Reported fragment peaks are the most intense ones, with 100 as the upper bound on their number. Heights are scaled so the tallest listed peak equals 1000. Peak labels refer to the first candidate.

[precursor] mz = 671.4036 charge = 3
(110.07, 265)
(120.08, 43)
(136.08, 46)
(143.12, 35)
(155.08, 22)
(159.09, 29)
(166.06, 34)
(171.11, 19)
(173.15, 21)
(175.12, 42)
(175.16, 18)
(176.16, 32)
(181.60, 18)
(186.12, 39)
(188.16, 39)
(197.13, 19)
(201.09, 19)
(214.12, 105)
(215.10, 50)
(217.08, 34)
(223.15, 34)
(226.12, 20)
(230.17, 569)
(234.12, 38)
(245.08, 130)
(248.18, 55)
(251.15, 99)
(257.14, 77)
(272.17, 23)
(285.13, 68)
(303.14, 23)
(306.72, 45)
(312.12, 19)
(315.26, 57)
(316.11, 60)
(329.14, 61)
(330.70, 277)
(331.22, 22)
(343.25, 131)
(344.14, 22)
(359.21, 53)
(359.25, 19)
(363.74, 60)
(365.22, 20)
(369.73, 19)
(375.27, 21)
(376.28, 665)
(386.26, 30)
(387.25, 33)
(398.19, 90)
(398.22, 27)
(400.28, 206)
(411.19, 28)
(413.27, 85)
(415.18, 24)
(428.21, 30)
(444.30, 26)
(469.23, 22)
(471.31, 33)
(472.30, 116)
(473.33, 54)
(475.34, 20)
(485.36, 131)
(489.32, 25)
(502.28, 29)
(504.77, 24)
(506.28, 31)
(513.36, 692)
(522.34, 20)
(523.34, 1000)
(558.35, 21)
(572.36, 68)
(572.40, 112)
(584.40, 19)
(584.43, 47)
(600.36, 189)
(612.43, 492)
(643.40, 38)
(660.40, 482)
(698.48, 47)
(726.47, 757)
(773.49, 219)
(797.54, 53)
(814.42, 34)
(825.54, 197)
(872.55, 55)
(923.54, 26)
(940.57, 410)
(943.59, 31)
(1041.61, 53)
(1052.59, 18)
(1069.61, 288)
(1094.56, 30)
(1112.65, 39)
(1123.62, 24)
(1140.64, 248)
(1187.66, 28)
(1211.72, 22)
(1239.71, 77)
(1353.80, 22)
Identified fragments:
| m/z | ion |
|---|---|
| 523.34 | y2 |
| 726.47 | b5 |
| 513.36 | b3 |
| 376.28 | y1 |
| 230.17 | whole tag |
| 612.43 | b4 |
| 660.40 | y3 |
| 940.57 | b7 |
| 1069.61 | b8 |
| 330.70 | y3^2 |
| 110.07 | Imm-H |
| 1140.64 | b9 |
| 773.49 | y4 |
| 400.28 | b2 |
| 825.54 | b6 |
| 485.36 | a3 |
| 343.25 | b1 |
| 245.08 | internal DE |
| 472.30 | y6^2 |
| 214.12 | internal VN |
| 251.15 | internal LH |
| 1239.71 | b10 |
| 257.14 | internal HF-CO |
| 285.13 | internal HF |
| 329.14 | internal NVD |
| 316.11 | internal DEA |
| 315.26 | a1 |
| 872.55 | y5 |
| 1041.61 | a8 |
| 797.54 | a6 |
| 215.10 | internal VD |
| 698.48 | a5 |
| 584.43 | a4 |
| 120.08 | Imm-F |
| 186.12 | internal VN-CO |
| 1112.65 | a9 |
| 143.12 | internal GI-CO |
| 223.15 | internal LH-CO |
| 217.08 | internal DE-CO |
| 387.25 | y4^2 |
| 943.59 | y6 |
| 428.21 | internal VNVD |
| 1187.66 | y8 |
| 398.22 | internal LHF |
| 923.54 | b7-NH3 |
| 1123.62 | b9-NH3 |
| 415.18 | internal VDEA |
| 1211.72 | a10 |
| 344.14 | internal VDE |
| 359.25 | y1-NH3 |
| 171.11 | internal GI |
| 201.09 | internal EA |
| 1052.59 | b8-NH3 |
ID: [+229.1629]-LGIVNVDEAVLHFK[+229.1629], confident
Cleavages seen: 13 of 13; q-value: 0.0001; Neutral mass: 2011.189 Da; Order not shown by the fragments: none

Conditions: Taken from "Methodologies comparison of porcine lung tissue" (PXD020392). Species sampled: Sus scrofa domesticus. Conditions of this sample: material: lung tissue; tmt mix: control and hydrogen sulfide inhalation lung samples; fraction: fraction 4. Protease used: trypsin. Fragment spectra were generated by HCD and measured on Orbitrap Fusion Lumos.